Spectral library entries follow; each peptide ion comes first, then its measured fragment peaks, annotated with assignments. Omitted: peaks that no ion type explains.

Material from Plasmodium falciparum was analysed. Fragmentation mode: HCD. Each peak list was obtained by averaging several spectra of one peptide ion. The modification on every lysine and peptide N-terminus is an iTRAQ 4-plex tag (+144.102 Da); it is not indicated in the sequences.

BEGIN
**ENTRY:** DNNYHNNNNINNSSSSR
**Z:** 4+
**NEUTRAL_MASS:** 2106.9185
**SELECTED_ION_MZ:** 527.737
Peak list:
(110.072 100)[imm H]  (136.076 32)[imm Y]  (145.109 32)[cleaved tag]
(158.093 16)[y1-NH3]  (175.120 66)[y1]  (245.126 11)[y2-NH3]
(260.137 23)[b1]  (262.152 13)[y2]  (343.138 11)[internal-NNN]
(349.185 32)[y3]  (374.181 14)[b2]  (394.677 23)[b5(2+)]
(436.217 64)[y4]  (451.699 39)[b6(2+)]  (488.224 39)[b3]
(508.721 46)[b7(2+)]  (523.250 49)[y5]  (557.230 24)[b8-NH3(2+)]
(565.744 73)[b8(2+)]  (614.252 52)[b9-NH3(2+)]  (620.267 12)[y6-NH3]
(622.765 75)[b9(2+)]  (623.258 44)[b9(2+)+i]  (637.294 37)[y6]
(651.289 42)[b4]  (734.310 25)[y7-NH3]  (751.337 52)[y7]
(760.347 11)[a5]  (788.348 22)[b5]
END
Est. probability: 99%

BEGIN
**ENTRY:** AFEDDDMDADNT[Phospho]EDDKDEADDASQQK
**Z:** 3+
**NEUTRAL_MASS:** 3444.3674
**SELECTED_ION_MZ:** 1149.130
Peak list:
(145.109 46)[cleaved tag]  (188.151 19)[a1]  (198.087 4)[internal-SQ-H2O]
(216.098 6)[internal-SQ]  (216.146 26)[b1]  (230.077 8)[internal-DN]
(231.062 5)[internal-DD]  (245.077 5)[internal-ED]  (291.215 100)[y1]
(335.221 4)[a2]  (346.088 6)[internal-DDD]  (363.215 10)[b2]
(388.232 8)[internal-DK]  (401.263 8)[y2-H2O]  (402.247 24)[y2-NH3]
(419.274 13)[y2]  (464.263 7)[a3]  (492.258 20)[b3]
(503.258 4)[internal-DDK]  (530.306 10)[y3-NH3]  (547.332 6)[y3]
(607.285 27)[b4]  (634.365 15)[y4]  (705.403 25)[y5]
(722.313 17)[b5]  (761.885 17)[y11(2+)]  (819.402 9)[y12(2+)]
(820.430 16)[y6]  (837.340 29)[b6]  (935.453 6)[y7]
(941.433 5)[y14(2+)]  (982.954 6)[y15-H3PO4(2+)]  (1006.490 6)[y8]
(1039.970 7)[y16-H3PO4(2+)]  (1083.406 14)[b8]  (1133.001 4)[y18-H3PO4(2+)]
(1135.539 5)[y9]  (1250.563 5)[y10]
END
Est. probability: 99%

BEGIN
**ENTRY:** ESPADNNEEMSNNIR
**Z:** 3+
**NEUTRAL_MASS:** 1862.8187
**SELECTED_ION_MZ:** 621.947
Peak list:
(102.055 26)[imm E]  (104.053 13)[imm M]  (175.119 34)[y1]
(226.083 10)[internal-NE-H2O]  (230.078 12)[internal-DN]  (244.093 9)[internal-NE]
(274.152 18)[b1]  (288.204 14)[y2]  (361.184 32)[b2]
(402.246 20)[y3]  (516.289 28)[y4]  (529.274 55)[b4]
(586.297 9)[y5-NH3]  (603.322 100)[y5]  (644.302 64)[b5]
(717.336 6)[y6-NH3]  (734.363 97)[y6]  (758.344 43)[b6]
(845.392 12)[y7-H2O]  (855.364 7)[b7-NH3]  (863.406 79)[y7]
(872.387 24)[b7]  (974.441 8)[y8-H2O]  (992.448 17)[y8]
(1001.431 14)[b8]  (1113.444 11)[b9-NH3]  (1130.469 11)[b9]
END
Est. probability: 99%

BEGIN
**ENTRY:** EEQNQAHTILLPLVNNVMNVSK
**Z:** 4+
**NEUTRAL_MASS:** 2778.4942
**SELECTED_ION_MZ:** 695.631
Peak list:
(101.071 4)[imm Q]  (102.055 4)[imm E]  (104.053 7)[imm M]
(110.072 22)[imm H]  (145.109 15)[cleaved tag]  (183.150 18)[internal-LP-CO]
(186.124 9)[internal-VN-CO]  (201.099 3)[internal-NN-CO]  (211.145 22)[internal-LP]
(214.120 13)[internal-VN]  (215.140 5)[internal-TI]  (229.094 14)[internal-NN]
(246.092 9)[internal-MN]  (291.216 51)[y1]  (310.214 7)[internal-PLV]
(324.230 3)[internal-LLP]  (328.164 9)[internal-VNN]  (345.161 4)[internal-NVM]
(360.238 3)[y2-H2O]  (378.249 74)[y2]  (424.256 9)[internal-PLVN]
(477.318 20)[y3]  (491.231 16)[b7(2+)]  (532.750 21)[b8-H2O(2+)]
(538.302 6)[internal-PLVNN]  (541.756 49)[b8(2+)]  (574.335 7)[y4-NH3]
(589.293 30)[b9-H2O(2+)]  (591.362 32)[y4]  (598.299 49)[b9(2+)]
(645.836 8)[b10-H2O(2+)]  (654.841 100)[b10(2+)]  (705.375 5)[y5-NH3]
(711.383 70)[b11(2+)]  (722.403 56)[y5]  (759.910 9)[b12(2+)]
(773.359 6)[b5]  (807.446 3)[b13-H2O(2+)]  (821.474 6)[y6]
(844.398 12)[b6]  (1082.501 3)[b8]  (1308.673 5)[b10]
(1421.762 6)[b11]
END
Est. probability: 99%

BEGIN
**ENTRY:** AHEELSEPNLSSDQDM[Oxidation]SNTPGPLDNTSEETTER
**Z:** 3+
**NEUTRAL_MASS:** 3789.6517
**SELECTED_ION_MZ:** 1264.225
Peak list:
(110.070 25)[imm H]  (145.107 25)[cleaved tag]  (155.080 21)[internal-PG]
(175.117 44)[y1]  (212.101 31)[internal-PN]  (216.096 20)[internal-NT]
(230.077 15)[internal-DN]  (244.090 17)[internal-DQ]  (304.157 13)[y2]
(353.201 23)[b2]  (359.115 8)[internal-DQD]  (405.207 19)[y3]
(480.240 19)[internal-PGPLD]  (482.245 45)[b3]  (506.251 38)[y4]
(576.269 9)[b9(2+)]  (611.286 100)[b4]  (635.294 39)[y5]
(696.312 19)[y12(2+)]  (724.369 79)[b5]  (764.338 16)[y6]
(773.350 51)[y14(2+)]  (793.390 55)[b6-H2O]  (811.401 21)[b6]
(851.367 38)[y7]  (922.435 66)[b7-H2O]  (940.447 87)[b7]
(952.412 26)[y8]  (1066.458 68)[y9]  (1151.534 12)[b9]
(1181.484 45)[y10]  (1294.561 11)[y11]  (1391.622 23)[y12]
(1448.641 25)[y13]  (1545.700 67)[y14]
END
Est. probability: 99%